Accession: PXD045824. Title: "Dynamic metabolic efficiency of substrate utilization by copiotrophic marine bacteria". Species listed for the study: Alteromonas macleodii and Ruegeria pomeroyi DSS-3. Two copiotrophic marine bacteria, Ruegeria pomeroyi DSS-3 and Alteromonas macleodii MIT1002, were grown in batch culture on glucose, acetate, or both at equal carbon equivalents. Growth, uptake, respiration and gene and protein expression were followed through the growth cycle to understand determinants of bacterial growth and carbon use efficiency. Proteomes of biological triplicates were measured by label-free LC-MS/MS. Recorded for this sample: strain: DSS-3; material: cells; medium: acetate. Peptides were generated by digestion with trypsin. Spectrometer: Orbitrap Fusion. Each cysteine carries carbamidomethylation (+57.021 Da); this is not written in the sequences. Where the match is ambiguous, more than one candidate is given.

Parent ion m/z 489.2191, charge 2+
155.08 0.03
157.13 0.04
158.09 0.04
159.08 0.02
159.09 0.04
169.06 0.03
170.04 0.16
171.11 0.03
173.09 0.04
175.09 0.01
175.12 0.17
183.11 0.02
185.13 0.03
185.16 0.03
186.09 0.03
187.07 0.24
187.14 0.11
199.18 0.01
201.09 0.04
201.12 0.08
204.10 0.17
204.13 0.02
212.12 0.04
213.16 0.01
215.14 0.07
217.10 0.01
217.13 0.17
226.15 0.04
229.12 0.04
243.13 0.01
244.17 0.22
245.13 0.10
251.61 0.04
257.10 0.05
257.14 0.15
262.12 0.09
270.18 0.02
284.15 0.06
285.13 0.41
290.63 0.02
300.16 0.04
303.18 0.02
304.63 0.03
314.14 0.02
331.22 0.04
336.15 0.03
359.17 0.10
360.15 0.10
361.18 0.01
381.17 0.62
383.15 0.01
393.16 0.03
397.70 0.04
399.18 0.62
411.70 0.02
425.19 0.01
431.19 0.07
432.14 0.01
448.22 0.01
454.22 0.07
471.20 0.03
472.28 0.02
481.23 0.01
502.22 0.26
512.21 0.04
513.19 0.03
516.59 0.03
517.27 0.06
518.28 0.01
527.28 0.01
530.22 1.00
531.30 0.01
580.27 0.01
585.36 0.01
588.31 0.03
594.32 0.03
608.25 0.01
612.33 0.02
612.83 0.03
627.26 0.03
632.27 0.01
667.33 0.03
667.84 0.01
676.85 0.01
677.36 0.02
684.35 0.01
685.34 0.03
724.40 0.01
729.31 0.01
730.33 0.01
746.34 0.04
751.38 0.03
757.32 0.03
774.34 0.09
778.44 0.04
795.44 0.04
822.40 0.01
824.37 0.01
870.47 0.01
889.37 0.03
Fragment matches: 186.09: y2-H2O, 187.07: y2-NH3, 204.10: y2, 217.13: int. PF-CO, 245.13: int. PF, 257.10: b4-NH3++, 257.14: a2, 262.12: int. FN, 285.13: b2, 359.17: int. PFN, 381.17: b3-H2O, 393.16: int. FNM, 399.18: b3, 431.19: y4-NH3, 448.22: y4, 502.22: a4, 512.21: b4-H2O, 513.19: b4-NH3, 530.22: b4, 746.34: a6, 774.34: b6
Hits:
  HFNMPFNA: confident
Modified residues: none
Elemental formula: C45H60N12O11S
Theoretical neutral mass: 976.4225 Da
Cleavages seen: 4 of 7
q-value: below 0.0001
From protein: Large ribosomal subunit protein uL5 (rplE, Q5LW46)